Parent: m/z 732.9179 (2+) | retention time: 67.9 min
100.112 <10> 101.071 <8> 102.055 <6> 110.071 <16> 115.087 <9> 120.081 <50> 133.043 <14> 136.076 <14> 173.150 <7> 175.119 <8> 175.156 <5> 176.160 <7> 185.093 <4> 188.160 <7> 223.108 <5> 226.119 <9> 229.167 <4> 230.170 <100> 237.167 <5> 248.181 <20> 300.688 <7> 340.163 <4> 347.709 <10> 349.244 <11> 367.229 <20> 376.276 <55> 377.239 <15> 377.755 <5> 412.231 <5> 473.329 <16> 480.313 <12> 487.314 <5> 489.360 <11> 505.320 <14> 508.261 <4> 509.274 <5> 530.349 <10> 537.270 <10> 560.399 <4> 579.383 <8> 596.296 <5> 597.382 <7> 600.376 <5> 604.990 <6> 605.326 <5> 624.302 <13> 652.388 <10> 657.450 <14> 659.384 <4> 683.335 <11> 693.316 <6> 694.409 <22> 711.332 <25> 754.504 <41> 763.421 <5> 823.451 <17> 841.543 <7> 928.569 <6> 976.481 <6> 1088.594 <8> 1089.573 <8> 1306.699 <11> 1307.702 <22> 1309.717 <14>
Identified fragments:
cleaved tag: 230.170
y1: 376.276
imm. F: 120.081
y5: 754.504
b4: 711.332
b1: 377.239
imm. C(cam): 133.043
y4: 657.450
b3: 624.302
y2: 489.360
a1: 349.244
a4: 683.335
b2: 537.270
y8: 1088.594
y6: 841.543
b7: 976.481
y7: 928.569
a2: 509.274
y5²⁺: 377.755
y3: 560.399
Interpretation: (tmt)-FC(cam)SSPPALK(tmt) (very high, 99%)
Elemental formula: C61[13C]8H111N13[15N]2O17S
Calculated mass: 1463.8212 Da
Order not fixed by the main ion series: none

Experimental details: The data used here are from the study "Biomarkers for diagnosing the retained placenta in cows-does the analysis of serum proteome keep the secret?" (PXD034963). Sampled organism(s): Bos taurus. Recorded for this sample: material: serum; time: 12-24 h after calving; mixed groups: retained placenta and physiologic puerperium samples plus pooled internal standard. The sample was digested using trypsin. The spectra were recorded on Q Exactive.